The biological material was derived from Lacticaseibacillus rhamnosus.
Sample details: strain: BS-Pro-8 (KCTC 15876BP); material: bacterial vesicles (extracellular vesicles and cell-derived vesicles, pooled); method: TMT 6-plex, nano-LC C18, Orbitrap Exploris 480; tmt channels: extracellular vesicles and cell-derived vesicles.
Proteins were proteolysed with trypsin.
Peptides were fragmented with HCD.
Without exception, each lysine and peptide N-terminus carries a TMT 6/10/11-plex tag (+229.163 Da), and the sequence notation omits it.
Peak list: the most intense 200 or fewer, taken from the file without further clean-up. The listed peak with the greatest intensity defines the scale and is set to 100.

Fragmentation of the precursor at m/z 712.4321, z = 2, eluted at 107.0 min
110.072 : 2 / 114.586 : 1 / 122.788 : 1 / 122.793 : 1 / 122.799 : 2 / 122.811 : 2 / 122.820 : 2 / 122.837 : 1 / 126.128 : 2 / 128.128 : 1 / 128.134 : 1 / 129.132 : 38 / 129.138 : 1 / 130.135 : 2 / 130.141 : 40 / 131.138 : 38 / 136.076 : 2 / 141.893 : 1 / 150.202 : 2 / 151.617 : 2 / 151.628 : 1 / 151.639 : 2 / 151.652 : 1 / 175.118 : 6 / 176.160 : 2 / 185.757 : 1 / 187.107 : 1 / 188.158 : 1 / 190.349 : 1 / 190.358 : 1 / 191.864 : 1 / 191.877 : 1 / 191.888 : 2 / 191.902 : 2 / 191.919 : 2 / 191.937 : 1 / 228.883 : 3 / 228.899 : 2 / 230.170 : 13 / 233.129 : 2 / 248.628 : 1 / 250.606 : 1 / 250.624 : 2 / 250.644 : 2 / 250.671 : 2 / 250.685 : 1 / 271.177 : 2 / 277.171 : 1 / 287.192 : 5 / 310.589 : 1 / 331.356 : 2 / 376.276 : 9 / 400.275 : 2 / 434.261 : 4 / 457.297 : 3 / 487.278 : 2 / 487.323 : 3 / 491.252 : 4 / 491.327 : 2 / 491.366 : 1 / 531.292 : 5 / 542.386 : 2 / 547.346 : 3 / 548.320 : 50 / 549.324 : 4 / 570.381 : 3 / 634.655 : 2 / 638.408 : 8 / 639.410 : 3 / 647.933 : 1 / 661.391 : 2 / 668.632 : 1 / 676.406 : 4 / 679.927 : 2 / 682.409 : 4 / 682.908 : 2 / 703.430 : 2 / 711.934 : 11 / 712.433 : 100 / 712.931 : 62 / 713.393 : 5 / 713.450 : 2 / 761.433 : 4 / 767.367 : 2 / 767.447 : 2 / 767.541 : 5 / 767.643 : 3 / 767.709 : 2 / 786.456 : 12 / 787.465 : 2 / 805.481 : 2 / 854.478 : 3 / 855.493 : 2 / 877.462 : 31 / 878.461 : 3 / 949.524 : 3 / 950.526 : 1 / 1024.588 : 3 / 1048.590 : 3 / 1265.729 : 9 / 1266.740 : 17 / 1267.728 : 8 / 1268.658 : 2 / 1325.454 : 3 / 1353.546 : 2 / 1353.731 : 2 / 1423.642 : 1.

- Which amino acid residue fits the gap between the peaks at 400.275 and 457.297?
  Measured gap 57.022 versus residue mass 57.021: a match to glycine (G).

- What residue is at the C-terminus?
  K = lysine.

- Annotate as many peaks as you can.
  reporter ion 126.128, reporter ion 128.128, reporter ion 128.134, reporter ion 129.132, reporter ion 129.138, reporter ion 130.135, reporter ion 130.141, reporter ion 131.138, imm. Y 136.076, intact tag 230.170, b1 287.192, y1 376.276, b2 400.275, b3 457.297, a4 542.386, b4 570.381, y3 638.408, y3 13C 639.410, precursor-H2O++ 703.430, precursor++ 712.433, precursor++ 13C 712.931, b6 786.456, b6 13C 787.465, y5 854.478, b7 949.524, b7 13C 950.526, y7 1024.588, b8 1048.590

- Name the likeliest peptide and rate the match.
  GLGITDYVK
Reliability: 99%
Alternative assignments: nothing close

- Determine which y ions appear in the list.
  y1, y3, y5 and y7.